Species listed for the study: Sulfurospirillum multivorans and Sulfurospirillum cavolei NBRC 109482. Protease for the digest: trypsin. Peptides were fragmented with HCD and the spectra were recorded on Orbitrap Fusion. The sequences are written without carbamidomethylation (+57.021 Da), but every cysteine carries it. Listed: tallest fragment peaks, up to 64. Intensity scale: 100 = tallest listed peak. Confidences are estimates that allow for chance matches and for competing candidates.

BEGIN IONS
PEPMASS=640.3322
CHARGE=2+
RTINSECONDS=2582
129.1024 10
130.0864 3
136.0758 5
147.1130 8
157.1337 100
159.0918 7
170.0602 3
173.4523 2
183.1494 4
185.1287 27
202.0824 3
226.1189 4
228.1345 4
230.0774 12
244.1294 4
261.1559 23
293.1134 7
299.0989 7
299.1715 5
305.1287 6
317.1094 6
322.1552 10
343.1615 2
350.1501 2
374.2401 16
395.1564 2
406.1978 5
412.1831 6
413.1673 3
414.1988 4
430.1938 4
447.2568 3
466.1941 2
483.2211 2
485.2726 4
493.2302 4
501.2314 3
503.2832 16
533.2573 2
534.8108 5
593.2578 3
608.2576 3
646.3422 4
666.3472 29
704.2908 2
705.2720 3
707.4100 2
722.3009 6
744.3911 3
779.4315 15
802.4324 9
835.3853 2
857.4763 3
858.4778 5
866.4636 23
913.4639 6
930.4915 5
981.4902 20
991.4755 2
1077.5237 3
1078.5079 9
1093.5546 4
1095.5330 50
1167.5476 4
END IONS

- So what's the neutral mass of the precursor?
  Take the m/z, subtract 1.00728, multiply what remains by 2, and you get 1278.650 Da.

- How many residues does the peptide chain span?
  11 residues long.

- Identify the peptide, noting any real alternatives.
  {"AINDSLYEINK": "99%"}

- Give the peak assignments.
  147.1130 y1, 261.1559 y2, 374.2401 y3, 503.2832 y4, 666.3472 y5, 779.4315 y6, 866.4636 y7, 981.4902 y8, 1095.5330 y9, 185.1287 b2, 299.1715 b3, 414.1988 b4, 501.2314 b5, 129.1024 y1-H2O, 130.0864 y1-NH3, 244.1294 y2-NH3, 485.2726 y4-H2O, 1077.5237 y9-H2O, 1078.5079 y9-NH3, 483.2211 b5-H2O, 157.1337 a2, 202.0824 internal ND-CO, 228.1345 internal IN, 230.0774 internal ND, 293.1134 internal YE, 299.0989 internal NDS-H2O, 317.1094 internal NDS, 343.1615 internal IND, 406.1978 internal LYE, 430.1938 internal INDS, 493.2302 internal SLYE, 136.0758 imm(Y)
Apparently also in the isolation window: WYQGVLQEEK [z=2] - 350.1501 b2, 533.2573 y4, 646.3422 y5, 802.4324 y7, 930.4915 y8, 1093.5546 y9